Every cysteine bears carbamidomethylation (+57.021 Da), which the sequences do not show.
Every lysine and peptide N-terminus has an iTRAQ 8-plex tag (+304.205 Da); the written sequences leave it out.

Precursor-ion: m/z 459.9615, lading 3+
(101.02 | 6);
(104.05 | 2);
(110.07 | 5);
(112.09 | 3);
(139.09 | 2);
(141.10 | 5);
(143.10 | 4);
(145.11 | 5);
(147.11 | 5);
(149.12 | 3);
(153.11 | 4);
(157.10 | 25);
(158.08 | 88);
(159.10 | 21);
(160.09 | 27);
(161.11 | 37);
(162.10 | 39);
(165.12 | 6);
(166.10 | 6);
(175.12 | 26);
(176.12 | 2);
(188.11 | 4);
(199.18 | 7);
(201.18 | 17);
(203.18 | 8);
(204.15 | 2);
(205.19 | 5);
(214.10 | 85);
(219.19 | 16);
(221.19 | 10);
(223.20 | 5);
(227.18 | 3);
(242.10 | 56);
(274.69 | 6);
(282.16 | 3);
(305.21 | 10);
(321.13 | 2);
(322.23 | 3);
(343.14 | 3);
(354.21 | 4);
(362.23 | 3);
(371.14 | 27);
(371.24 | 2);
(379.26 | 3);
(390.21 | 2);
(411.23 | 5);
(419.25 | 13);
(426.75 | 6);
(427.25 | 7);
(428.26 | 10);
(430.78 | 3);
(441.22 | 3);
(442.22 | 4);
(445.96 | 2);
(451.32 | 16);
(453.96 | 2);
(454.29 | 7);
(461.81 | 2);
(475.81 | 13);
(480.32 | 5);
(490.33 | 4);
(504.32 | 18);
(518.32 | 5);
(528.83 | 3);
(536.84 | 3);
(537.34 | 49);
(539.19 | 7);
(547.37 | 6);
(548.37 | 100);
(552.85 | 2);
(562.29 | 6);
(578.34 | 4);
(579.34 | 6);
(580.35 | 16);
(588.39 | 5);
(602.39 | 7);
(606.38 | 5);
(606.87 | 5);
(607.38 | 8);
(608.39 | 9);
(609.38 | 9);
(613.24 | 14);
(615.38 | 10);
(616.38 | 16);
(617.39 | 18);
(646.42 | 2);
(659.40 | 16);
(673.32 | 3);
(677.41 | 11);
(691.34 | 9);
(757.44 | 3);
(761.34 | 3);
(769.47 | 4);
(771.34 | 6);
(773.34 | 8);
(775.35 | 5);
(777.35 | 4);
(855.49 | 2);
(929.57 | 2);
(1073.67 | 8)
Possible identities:
#1 NVKGPVR, probability 0.90
Modified residues: only the fixed ones | Elemental formula: C47[13C]14H108N18[15N]2O15 | Intensity explained: 12% | Bonds covered: 6 of 6
Peak labels:
175.12 → y1
371.24 → y3
428.26 → y4
430.78 → y5 2+
480.32 → y6 2+
419.25 → b1
518.32 → b2
475.81 → b3 2+
504.32 → b4 2+
552.85 → b5 2+
602.39 → b6 2+
354.21 → y3-NH3
411.23 → y4-NH3
490.33 → a2
453.96 → precursor-H2O 3+
454.29 → precursor-NH3 3+
112.09 → imm. R-NH3
305.21 → whole tag

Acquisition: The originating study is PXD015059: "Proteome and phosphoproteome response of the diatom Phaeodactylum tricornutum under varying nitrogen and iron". Source organism: Phaeodactylum tricornutum. Recorded for this sample: material: cells. Digest: trypsin. Mass spectrometer used: LTQ Orbitrap Velos.